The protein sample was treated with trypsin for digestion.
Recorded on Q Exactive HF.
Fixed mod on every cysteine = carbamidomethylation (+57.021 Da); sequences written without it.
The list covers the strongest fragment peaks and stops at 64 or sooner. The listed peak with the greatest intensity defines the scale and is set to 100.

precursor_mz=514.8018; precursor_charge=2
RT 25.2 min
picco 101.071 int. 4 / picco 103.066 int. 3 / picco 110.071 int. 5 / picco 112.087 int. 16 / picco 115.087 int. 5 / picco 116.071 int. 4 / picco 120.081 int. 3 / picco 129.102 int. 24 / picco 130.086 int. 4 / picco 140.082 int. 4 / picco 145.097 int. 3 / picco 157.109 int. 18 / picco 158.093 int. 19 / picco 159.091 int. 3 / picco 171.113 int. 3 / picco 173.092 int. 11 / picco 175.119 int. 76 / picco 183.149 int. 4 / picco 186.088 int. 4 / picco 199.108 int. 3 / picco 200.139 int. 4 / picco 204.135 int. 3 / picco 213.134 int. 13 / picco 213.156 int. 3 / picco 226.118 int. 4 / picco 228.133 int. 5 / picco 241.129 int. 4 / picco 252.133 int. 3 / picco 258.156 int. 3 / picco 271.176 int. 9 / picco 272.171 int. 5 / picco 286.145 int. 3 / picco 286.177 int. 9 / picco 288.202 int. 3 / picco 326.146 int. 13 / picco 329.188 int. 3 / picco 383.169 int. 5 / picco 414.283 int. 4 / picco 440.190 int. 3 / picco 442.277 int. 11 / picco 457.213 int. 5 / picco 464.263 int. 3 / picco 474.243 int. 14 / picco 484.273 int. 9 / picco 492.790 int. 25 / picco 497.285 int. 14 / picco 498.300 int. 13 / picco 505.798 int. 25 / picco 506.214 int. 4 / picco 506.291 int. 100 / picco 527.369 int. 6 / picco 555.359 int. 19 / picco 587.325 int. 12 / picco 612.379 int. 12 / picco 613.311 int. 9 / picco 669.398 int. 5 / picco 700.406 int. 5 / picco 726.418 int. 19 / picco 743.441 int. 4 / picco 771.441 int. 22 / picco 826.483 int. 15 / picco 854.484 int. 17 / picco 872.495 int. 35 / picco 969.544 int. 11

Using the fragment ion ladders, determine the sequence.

The precursor at m/z 514.8018 with charge 2+ has a neutral mass of 1027.589 Da.

The y series is read from the C-terminus and starts from water plus a proton (19.018):
y1 175.119: +156.101 = R
y(n) 474.243: +299.124 = an open gap
y(n) 587.325: +113.082 = L/I
y(n) 700.406: +113.081 = L/I
y(n) 771.441: +71.035 = A
y(n) 872.495: +101.054 = T
MH+ minus the last y ion: 156.10 = R

Start at 1.007 (a proton) and follow the b series from the N-terminus:
b2 258.156: +257.149 = possibly E + K, or R + T (order not shown)
b3 329.188: +71.032 = A
b4 442.277: +113.089 = L/I
b5 555.359: +113.082 = L/I
b6 612.379: +57.020 = G
b7 669.398: +57.019 = G
b8 726.418: +57.020 = G
b9 854.484: +128.066 = Q
Spacing between the final b ion and MH+ minus water: 156.10 = R

The peptide that matches is RTALLGGGQR, with a calculated mass of 1027.589 Da. The steps do not tell L from I, so the letters chosen there are not shown by the ladders.

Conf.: 0.99
Peak identities:
506.291: precursor-NH3²⁺
175.119: y(1)
872.495: y(9)
505.798: precursor-H2O²⁺
771.441: y(8)
726.418: b(8)
555.359: b(5)
158.093: y(1)-NH3
157.109: y(1)-H2O
854.484: b(9)
112.087: immonium R-NH3
826.483: a(9)
474.243: y(5)
612.379: b(6)
587.325: y(6)
442.277: b(4)
173.092: internal TA
286.177: internal TAL
457.213: y(5)-NH3
700.406: y(7)
669.398: b(7)
228.133: internal LGG
186.088: internal GQ
241.129: b(2)-NH3
101.071: immonium Q
414.283: a(4)
286.145: y(2)-NH3
258.156: b(2)
145.097: internal TA-CO
329.188: b(3)
171.113: internal LG